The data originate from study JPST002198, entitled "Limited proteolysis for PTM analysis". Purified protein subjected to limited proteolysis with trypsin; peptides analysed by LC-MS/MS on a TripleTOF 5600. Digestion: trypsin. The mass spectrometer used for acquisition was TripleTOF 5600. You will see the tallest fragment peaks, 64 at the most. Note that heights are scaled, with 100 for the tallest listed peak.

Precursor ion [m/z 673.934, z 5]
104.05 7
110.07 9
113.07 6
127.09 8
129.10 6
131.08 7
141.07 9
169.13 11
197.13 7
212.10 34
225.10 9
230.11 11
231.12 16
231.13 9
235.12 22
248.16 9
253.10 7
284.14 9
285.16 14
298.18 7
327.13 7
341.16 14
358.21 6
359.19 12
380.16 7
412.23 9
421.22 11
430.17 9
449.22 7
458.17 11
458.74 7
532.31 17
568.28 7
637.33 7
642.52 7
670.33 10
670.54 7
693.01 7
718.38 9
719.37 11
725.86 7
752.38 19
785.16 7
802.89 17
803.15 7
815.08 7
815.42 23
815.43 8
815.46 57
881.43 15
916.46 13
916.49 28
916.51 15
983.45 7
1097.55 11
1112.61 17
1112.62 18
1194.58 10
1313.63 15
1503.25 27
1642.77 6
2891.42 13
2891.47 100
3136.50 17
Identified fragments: imm(M) = 104.05, imm(H) = 110.07, y1-H2O = 129.10, a2 = 131.08, b2-H2O = 141.07, internal-PV-CO = 169.13, internal-PV = 197.13, b3-H2O = 212.10, b3 = 230.11, y2-NH3 = 231.13, internal-HP = 235.12, y2 = 248.16, internal-PW = 284.14, internal-PWG = 341.16, y3-H2O = 358.21, y3-NH3 = 359.19, internal-PVDH = 449.22, b5-NH3 = 458.17, y8++ = 458.74, y5 = 532.31, p-H2O^5 = 670.33, p-NH3^5 = 670.54, y6 = 718.38, y23+++ = 815.08, y7 = 815.43, y8 = 916.49, y10 = 1112.61, y28++ = 1503.25, y27 = 2891.47, y29 = 3136.50
Sequence: GTAMNPVDHPHGGGEGRNFGKHPVTPWGVQTK, strong, 90%
Modified residues: none
Molecular formula: C147H221N47O43S
Theoretical neutral mass: 3364.6272 Da
Share of listed intensity explained: 53%
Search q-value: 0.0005
Source protein: Large ribosomal subunit protein uL2 (rplB, P60424)
Observed mass: 3364.634 Da
Stretches of unproven order: G1-A3, P6-H9, P10-H22, P23-V24, G28-Q30, T31-K32